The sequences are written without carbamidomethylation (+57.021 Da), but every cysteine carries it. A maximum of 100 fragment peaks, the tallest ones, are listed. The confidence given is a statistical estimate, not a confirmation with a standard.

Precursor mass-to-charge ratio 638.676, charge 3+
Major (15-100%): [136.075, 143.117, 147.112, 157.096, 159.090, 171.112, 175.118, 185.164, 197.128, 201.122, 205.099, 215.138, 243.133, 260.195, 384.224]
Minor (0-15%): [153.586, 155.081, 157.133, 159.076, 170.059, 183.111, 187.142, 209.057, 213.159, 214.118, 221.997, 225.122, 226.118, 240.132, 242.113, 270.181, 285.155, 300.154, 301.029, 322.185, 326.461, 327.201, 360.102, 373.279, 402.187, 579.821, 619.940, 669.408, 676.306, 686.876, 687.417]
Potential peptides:
* GIEIEVDDEVKQWLIK, 99%
Explained intensity: 34% | Cleavages seen: 7 of 15 | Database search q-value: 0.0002 | Organism: Nitrospira moscoviensis | Neutral mass: 1913.006 Da | Residues whose order the peaks leave open: G1-I2, I4-E5, V6-K11, Q12-W13
What each peak is: a2+ at 143.117 | y1+ at 147.112 | b2+ at 171.112 | y2+ at 260.195 | W immonium at 159.090 | b3+ at 300.154 | internal-DDE at 360.102 | y3+ at 373.279 | y3++ at 187.142 | y11++ at 686.876 | y5+ at 687.417

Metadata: Sample source (organism): Nitrospira moscoviensis. The digest was prepared with trypsin. Note that the instrument was Q Exactive.